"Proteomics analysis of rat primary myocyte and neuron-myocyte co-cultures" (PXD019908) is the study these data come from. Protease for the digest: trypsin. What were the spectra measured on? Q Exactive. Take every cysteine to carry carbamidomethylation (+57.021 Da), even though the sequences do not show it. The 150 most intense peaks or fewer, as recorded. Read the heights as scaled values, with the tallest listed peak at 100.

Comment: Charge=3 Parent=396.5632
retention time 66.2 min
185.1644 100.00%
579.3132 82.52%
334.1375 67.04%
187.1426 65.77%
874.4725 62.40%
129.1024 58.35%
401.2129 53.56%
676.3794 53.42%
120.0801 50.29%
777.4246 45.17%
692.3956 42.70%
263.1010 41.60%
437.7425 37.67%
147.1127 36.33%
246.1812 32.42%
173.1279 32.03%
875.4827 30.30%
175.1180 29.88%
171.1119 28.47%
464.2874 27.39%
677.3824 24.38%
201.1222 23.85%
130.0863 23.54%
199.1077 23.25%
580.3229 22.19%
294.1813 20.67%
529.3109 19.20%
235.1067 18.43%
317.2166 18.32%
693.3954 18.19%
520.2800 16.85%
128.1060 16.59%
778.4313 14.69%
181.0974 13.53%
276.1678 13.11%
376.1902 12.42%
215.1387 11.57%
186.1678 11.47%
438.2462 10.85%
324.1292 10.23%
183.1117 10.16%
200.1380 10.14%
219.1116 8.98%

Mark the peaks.
y1: 175.1180
y3: 401.2129
y4: 529.3109
y5: 676.3794
y6: 777.4246
y7: 874.4725
y7^2: 437.7425
b2: 201.1222
b2-H2O: 183.1117
a2: 173.1279
imm(F): 120.0801
y7^2 isotope: 438.2462
y5 isotope: 677.3824
y6 isotope: 778.4313
y7 isotope: 875.4827

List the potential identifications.
VTIPTFKPER
Assignment confidence: 0.99
Other candidates: none
Probably co-isolated: VIDFAVK [z=2] - y1 147.1127, y2 246.1812, y3 317.2166, y4 464.2874, y5 579.3132, y6 692.3956